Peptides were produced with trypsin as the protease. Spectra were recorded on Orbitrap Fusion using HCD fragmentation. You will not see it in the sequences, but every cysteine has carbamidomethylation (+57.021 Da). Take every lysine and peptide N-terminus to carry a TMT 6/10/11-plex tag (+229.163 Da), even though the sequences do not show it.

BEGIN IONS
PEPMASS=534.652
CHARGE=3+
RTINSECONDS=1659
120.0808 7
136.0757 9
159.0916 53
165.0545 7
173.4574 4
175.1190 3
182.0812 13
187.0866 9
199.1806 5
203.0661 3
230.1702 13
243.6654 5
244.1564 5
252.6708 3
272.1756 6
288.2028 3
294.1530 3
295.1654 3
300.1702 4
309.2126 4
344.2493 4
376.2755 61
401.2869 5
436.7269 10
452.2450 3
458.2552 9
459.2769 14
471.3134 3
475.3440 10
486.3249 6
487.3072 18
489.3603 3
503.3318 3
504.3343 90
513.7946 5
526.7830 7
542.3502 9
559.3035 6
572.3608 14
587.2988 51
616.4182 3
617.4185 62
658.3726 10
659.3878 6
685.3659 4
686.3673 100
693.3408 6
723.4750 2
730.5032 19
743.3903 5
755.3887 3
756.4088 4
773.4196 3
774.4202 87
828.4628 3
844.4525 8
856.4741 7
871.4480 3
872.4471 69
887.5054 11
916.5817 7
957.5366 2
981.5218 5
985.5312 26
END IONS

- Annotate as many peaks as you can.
  376.28 y1 +K | 504.33 y2 +Q | 252.67 y2++ | 617.42 y3 +I | 309.21 y3++ | 730.50 y4 +L | 916.58 y5 +W | 458.26 b2 +NN | 587.30 b3 +E | 686.37 b4 +V | 872.45 b5 +W | 985.53 b6 +L | 486.32 y2-H2O | 487.31 y2-NH3 | 244.16 y2-NH3++ | 559.30 a3 | 658.37 a4 | 844.45 a5 | 957.54 a6 | 272.18 int(WL-CO) | 300.17 int(WL) | 159.09 imm(W) | 230.17 whole tag

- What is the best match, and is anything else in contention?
  NNEVWLIQK
Probability correct: 99%

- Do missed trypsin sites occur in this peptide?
  None were missed.